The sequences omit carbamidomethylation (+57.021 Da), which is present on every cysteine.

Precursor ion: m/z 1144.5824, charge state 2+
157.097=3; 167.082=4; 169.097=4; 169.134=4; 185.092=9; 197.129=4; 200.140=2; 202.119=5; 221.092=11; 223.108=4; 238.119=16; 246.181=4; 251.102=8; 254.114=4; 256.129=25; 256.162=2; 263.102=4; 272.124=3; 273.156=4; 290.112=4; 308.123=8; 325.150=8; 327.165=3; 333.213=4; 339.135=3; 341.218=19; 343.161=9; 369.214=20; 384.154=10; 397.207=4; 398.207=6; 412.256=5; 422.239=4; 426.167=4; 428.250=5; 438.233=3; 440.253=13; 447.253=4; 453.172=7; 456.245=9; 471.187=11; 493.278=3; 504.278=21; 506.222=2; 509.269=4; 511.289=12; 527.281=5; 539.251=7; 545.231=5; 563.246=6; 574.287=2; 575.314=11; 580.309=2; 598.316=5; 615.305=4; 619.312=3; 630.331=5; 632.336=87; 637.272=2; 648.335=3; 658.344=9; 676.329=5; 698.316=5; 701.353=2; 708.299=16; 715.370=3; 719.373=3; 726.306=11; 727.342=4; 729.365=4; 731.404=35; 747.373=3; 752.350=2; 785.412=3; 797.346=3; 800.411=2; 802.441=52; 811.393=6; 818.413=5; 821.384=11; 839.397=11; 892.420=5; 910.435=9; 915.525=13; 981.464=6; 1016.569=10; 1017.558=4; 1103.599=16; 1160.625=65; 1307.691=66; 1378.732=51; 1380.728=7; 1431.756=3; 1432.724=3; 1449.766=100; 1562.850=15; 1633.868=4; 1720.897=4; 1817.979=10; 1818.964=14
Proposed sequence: YGYSPSAIAAFGSTIAVGAGNSVK (0.99)
Mods: none | Chemical formula: C103H158N26O33 | Monoisotopic mass: 2287.1485 Da | Intensity explained: 80% | Bonds covered: 19 of 23 | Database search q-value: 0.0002 | Precursor neutral mass: 2287.150 Da
Annotated peaks: 157.10 is internal-VG | 167.08 is internal-SP-H2O | 185.09 is internal-SP | 221.09 is b2 | 223.11 is internal-YS-CO | 238.12 is internal-PSA-H2O | 246.18 is y2 | 251.10 is internal-YS | 254.11 is internal-SPS-H2O | 256.13 is internal-PSA | 272.12 is internal-SPS | 290.11 is internal-GYS-H2O | 308.12 is internal-GYS | 333.21 is y3 | 341.22 is internal-IAVG | 343.16 is internal-SPSA | 369.21 is internal-PSAI | 384.15 is b3 | 440.25 is internal-PSAIA | 447.25 is y4 | 453.17 is b4-H2O | 471.19 is b4 | 504.28 is y5 | 511.29 is internal-PSAIAA | 575.31 is y6 | 615.31 is y7-NH3 | 632.34 is y7 | 698.32 is a7 | 708.30 is b7-H2O | 726.31 is b7 | 731.40 is y8 | 785.41 is y9-NH3 | 802.44 is y9 | 811.39 is a8 | 821.38 is b8-H2O | 839.40 is b8 | 892.42 is b9-H2O | 910.44 is b9 | 915.53 is y10 | 981.46 is b10 | 1016.57 is y11 | 1103.60 is y12 | 1160.63 is y13 | 1307.69 is y14 | 1378.73 is y15 | 1431.76 is y16-H2O | 1449.77 is y16 | 1562.85 is y17 | 1817.98 is y20

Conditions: Sample species: Verticillium dahliae JR2. Sample conditions: strain: JR2; material: mycelium; medium: potato dextrose medium; time: 5 days growth; extract: GFP-Trap pull-down eluate. Digestion: trypsin. Source instrument: Q Exactive HF. Multiply charged fragments may be listed at their singly charged m/z, since the data were charge-deconvoluted.